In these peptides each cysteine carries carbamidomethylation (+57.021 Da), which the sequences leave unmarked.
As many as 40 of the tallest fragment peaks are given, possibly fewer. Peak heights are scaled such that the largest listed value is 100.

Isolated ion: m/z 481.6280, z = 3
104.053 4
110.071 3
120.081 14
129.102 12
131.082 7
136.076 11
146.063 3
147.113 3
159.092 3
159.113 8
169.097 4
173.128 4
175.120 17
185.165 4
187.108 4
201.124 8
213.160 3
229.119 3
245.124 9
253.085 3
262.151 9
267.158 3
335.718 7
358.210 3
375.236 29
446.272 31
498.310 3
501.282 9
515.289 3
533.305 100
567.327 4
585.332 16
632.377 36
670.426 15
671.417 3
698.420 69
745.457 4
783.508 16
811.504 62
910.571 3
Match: IRVESLLVSAISR
Posterior probability: 0.99
Modified residues: none
Chemical formula: C63H115N19O19
Calculated monoisotopic mass: 1441.8617 Da
Mass error: +0.4 ppm
Bonds covered: 8 of 12
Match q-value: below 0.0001
Precursor neutral mass: 1441.862 Da
Order taken from the database: I1-S5
Marked peaks: 159.11 internal VS-CO, 169.10 internal VS-H2O, 173.13 internal SL-CO, 175.12 y1, 185.17 internal LV-CO, 187.11 internal VS, 201.12 internal SL, 213.16 internal LV, 229.12 internal VE, 245.12 y2-NH3, 262.15 y2, 267.16 y5^2+, 358.21 y3-NH3, 375.24 y3, 446.27 y4, 515.29 y5-H2O, 533.31 y5, 567.33 b5-H2O, 585.33 b5, 632.38 y6, 670.43 a6, 698.42 b6, 745.46 y7, 783.51 a7, 811.50 b7, 910.57 b8

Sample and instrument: Material from Nematostella vectensis was analysed. The digestion used trypsin. The peptide ions were fragmented by HCD; the mass spectrometer was Q Exactive.